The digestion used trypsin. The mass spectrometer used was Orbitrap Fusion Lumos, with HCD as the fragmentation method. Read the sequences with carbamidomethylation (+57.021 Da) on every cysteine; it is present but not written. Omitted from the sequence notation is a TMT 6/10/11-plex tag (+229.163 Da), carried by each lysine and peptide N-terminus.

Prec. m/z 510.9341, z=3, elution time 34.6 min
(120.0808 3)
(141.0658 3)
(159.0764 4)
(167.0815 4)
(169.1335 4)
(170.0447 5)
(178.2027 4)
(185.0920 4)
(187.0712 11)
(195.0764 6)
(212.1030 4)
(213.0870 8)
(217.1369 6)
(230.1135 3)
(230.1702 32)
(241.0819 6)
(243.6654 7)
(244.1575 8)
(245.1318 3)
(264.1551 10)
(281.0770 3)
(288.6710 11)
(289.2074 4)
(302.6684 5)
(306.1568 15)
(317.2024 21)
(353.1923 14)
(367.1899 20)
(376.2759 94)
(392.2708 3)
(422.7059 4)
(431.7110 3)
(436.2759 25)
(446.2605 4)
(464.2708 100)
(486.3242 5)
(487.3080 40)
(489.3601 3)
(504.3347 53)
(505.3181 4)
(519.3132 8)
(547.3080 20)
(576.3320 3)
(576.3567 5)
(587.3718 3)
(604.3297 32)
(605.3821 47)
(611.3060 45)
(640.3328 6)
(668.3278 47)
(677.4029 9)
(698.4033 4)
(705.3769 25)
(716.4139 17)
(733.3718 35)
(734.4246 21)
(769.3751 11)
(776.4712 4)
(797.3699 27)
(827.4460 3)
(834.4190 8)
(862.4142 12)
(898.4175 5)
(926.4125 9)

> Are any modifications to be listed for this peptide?
Yes, it bears oxidation on M3.

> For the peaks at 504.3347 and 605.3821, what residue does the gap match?
Measured gap 101.0474 versus residue mass 101.0477: a match to threonine (T).

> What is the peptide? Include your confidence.
SFM[Oxidation]GEETQK (99%)

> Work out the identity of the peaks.
120.08 imm F
159.08 internal GE-CO
187.07 internal GE
212.10 internal TQ-H2O
230.11 internal TQ
230.17 tag ion
244.16 y(2)-NH3²⁺
289.21 a(1)
317.20 b(1)
376.28 y(1)
436.28 a(2)
446.26 b(2)-H2O
464.27 b(2)
486.32 y(2)-H2O
487.31 y(2)-NH3
504.33 y(2)
547.31 b(3)-CH4SO
587.37 y(3)-H2O
604.33 b(4)-CH4SO
605.38 y(3)
611.31 b(3)
640.33 a(4)
668.33 b(4)
716.41 y(4)-H2O
733.37 b(5)-CH4SO
734.42 y(4)
769.38 a(5)
797.37 b(5)
862.41 b(6)-CH4SO
898.42 a(6)
926.41 b(6)

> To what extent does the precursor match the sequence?
Expected m/z 510.9340; deviation +0.2 ppm.

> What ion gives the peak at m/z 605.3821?
Peak at m/z 605.3821, assigned y(3): the last 3 residues (TQK), charge 1+.